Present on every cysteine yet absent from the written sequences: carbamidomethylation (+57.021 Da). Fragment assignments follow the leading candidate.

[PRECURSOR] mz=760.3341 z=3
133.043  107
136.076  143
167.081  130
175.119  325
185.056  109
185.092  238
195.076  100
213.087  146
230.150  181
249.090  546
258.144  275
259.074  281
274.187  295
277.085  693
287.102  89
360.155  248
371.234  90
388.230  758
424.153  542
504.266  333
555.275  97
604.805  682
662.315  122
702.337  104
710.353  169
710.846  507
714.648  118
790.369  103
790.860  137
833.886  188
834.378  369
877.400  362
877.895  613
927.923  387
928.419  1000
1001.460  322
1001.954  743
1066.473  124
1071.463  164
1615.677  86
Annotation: {"133.043": "imm. C(cam)", "175.119": "y1+", "213.087": "b2-CH4SO+", "249.090": "a2+", "259.074": "b2-H2O+", "274.187": "y2+", "277.085": "b2+", "360.155": "b3-CH4SO+", "388.230": "y3+", "424.153": "b3+", "555.275": "y9++", "604.805": "y10++", "662.315": "y11++", "702.337": "y12-NH3++", "710.846": "y12++", "790.860": "y13++", "834.378": "y14++", "877.895": "y15++", "928.419": "y16++", "1001.954": "y17++", "1066.473": "y18++"}
Ranking:
1. M(ox)EFTSSCPN(deam)VSERSFDNVR, 99%
Share of listed intensity explained: 70%
Bonds covered: 13 of 18
Species: Homo sapiens
Order taken from the database: S11-D16

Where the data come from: Species: Homo sapiens. Conditions of this sample: material: lens fiber cells; extract: urea-insoluble fraction; lens region: inner nucleus. Proteolysis: trypsin. Instrument: Q Exactive (fragmentation by HCD).